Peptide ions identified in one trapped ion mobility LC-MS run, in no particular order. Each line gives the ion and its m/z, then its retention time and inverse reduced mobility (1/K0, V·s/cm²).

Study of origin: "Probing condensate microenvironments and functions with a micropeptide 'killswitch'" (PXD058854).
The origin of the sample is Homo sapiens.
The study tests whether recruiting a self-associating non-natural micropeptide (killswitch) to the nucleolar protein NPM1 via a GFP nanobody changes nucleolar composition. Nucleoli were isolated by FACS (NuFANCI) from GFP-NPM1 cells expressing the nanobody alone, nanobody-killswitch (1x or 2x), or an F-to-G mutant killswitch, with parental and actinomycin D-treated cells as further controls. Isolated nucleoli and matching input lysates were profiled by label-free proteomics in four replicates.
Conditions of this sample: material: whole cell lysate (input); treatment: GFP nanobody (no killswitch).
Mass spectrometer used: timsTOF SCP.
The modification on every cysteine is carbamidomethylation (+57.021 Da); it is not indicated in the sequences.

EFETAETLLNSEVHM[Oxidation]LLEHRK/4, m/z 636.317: 53.1 min, 1/K0 0.890
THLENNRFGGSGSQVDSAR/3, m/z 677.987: 14.8 min, 1/K0 0.863
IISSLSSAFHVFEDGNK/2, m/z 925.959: 46.4 min, 1/K0 1.180
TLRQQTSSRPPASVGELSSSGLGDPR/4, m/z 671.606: 27.3 min, 1/K0 0.992
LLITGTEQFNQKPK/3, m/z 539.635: 29.2 min, 1/K0 0.829
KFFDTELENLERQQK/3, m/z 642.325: 36.3 min, 1/K0 0.891
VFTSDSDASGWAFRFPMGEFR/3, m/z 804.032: 53.2 min, 1/K0 0.934
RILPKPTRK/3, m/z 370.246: 11.1 min, 1/K0 0.748
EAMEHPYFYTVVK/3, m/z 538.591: 34.4 min, 1/K0 0.883
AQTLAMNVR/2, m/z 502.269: 22.4 min, 1/K0 0.836
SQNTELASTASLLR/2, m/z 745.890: 36.0 min, 1/K0 1.021
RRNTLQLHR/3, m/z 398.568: 11.3 min, 1/K0 0.763
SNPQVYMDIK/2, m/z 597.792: 28.9 min, 1/K0 0.902
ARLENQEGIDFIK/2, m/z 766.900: 31.3 min, 1/K0 1.049
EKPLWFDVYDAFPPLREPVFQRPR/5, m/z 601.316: 56.1 min, 1/K0 0.893
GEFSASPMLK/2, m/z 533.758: 29.4 min, 1/K0 0.863
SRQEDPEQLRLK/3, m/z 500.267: 17.2 min, 1/K0 0.781
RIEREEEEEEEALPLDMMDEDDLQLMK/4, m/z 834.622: 49.3 min, 1/K0 1.055
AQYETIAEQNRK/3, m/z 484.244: 14.3 min, 1/K0 0.794
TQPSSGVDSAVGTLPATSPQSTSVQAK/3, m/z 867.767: 30.7 min, 1/K0 0.994
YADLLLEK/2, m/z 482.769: 33.3 min, 1/K0 0.832
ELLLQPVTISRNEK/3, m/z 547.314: 36.2 min, 1/K0 0.847
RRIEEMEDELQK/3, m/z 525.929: 19.4 min, 1/K0 0.816
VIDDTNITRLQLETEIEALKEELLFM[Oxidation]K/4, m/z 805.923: 61.1 min, 1/K0 1.006
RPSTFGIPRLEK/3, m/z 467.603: 28.3 min, 1/K0 0.816
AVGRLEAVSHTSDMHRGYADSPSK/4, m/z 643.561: 17.3 min, 1/K0 0.916
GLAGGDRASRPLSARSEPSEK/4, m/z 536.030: 13.6 min, 1/K0 0.865
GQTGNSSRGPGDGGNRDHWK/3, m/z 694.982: 11.1 min, 1/K0 0.893
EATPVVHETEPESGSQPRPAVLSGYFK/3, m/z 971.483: 35.5 min, 1/K0 1.043
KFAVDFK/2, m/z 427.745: 20.7 min, 1/K0 0.793
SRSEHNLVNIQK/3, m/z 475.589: 15.1 min, 1/K0 0.792
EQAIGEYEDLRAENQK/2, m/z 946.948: 24.0 min, 1/K0 1.159
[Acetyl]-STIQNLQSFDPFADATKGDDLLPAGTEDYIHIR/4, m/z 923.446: 60.1 min, 1/K0 1.137
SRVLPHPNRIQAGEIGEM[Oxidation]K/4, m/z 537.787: 24.3 min, 1/K0 0.908
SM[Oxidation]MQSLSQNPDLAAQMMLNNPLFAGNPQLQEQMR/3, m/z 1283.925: 60.1 min, 1/K0 1.213
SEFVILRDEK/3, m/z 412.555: 29.0 min, 1/K0 0.735
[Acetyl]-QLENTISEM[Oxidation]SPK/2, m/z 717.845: 31.0 min, 1/K0 1.013